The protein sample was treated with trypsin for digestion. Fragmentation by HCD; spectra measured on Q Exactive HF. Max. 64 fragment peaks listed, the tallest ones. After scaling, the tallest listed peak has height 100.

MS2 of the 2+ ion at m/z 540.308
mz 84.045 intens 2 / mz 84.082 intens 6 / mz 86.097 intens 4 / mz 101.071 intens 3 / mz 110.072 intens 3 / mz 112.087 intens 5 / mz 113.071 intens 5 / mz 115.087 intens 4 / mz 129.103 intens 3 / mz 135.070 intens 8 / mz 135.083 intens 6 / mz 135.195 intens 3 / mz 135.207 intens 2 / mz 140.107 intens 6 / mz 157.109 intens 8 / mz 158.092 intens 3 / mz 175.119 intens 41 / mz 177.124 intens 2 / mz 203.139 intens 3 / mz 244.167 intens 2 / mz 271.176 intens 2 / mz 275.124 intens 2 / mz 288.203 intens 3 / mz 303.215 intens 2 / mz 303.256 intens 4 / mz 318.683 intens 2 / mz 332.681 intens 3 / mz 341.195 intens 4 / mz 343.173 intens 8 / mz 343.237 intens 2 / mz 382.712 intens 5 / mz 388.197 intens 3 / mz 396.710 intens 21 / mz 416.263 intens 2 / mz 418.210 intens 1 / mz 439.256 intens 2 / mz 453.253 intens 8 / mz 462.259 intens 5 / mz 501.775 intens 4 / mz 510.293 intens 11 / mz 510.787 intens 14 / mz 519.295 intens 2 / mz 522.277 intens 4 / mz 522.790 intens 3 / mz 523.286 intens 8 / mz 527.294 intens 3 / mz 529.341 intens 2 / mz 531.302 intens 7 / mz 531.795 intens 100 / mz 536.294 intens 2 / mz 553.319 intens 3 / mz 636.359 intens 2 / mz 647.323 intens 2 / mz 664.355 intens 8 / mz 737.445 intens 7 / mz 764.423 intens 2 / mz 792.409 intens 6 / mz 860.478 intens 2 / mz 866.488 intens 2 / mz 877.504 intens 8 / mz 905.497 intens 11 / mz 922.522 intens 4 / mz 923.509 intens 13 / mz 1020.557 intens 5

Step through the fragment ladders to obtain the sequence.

The precursor has m/z 540.308 and charge 2+, which gives a neutral mass of 1078.601 Da.

y series, C-terminal end first, starting from the mass of water plus a proton (19.018):
y1 175.119: +156.101 = R
y2 288.203: +113.084 = L/I
y3 416.263: +128.060 = Q
y4 553.319: +137.056 = H
y? 737.445: +184.126 = maybe A + L/I; order not shown
y? 866.488: +129.043 = E
y? 923.509: +57.021 = G
MH+ exceeds the last y ion by 156.10, corresponding to R

b series, read from the N-terminus, starting from a proton (1.007):
b? 343.173: +342.166 = maybe R + W; order not shown
b? 527.294: +184.121 = maybe A + L/I; order not shown
b? 664.355: +137.061 = H
b? 792.409: +128.054 = Q
b? 905.497: +113.088 = L/I
Last b -> MH+ - H2O (whole peptide): 156.10 = R

Sequence with mass gaps: RGE[184.121 Da]HQLR. L is written for L/I.

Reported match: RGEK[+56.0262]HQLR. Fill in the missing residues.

- K[+56.0262]: calculated 184.121, observed 184.121
Total: 1078.600 Da calculated, 1078.601 Da from the precursor.

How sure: 90%
Assigned peaks: 175.12 = y1 +R, 288.20 = y2 +L, 416.26 = y3 +Q, 553.32 = y4 +H, 737.45 = y5 +K[+56.0262], 866.49 = y6 +E, 923.51 = y7 +G, 462.26 = y7++, 343.17 = b3 +RGE, 527.29 = b4 +K[+56.0262], 664.36 = b5 +H, 332.68 = b5++, 792.41 = b6 +Q, 396.71 = b6++, 905.50 = b7 +L, 453.25 = b7++, 157.11 = y1-H2O, 158.09 = y1-NH3, 271.18 = y2-NH3, 536.29 = y4-NH3, 647.32 = b5-NH3, 388.20 = b6-NH3++, 636.36 = a5, 764.42 = a6, 877.50 = a7, 531.30 = prec-H2O++, 531.80 = prec-NH3++, 84.05 = Imm-E-H2O, 86.10 = Imm-L/I, 101.07 = Imm-Q, 110.07 = Imm-H, 112.09 = Imm-R-NH3